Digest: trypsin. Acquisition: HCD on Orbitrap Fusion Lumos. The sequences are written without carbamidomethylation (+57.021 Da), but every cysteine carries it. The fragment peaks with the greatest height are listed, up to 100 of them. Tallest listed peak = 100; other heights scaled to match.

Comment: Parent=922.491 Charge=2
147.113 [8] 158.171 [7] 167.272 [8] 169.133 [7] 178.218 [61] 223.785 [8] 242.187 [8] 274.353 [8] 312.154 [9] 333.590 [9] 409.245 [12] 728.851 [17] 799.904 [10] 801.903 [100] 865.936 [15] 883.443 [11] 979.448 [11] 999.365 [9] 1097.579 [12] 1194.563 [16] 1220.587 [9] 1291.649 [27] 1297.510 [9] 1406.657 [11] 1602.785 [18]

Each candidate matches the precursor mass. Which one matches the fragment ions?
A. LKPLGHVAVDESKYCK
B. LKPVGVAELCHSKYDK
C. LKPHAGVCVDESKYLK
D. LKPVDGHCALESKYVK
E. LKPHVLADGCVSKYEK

Candidate D.

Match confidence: confident, 99%
Peak annotations:
mz,ion
147.113,y1
242.187,b2
312.154,int PVD
409.245,y3
799.904,b14(2+)
801.903,y14(2+)
1097.579,y9
1291.649,y11
1406.657,y12
1602.785,y14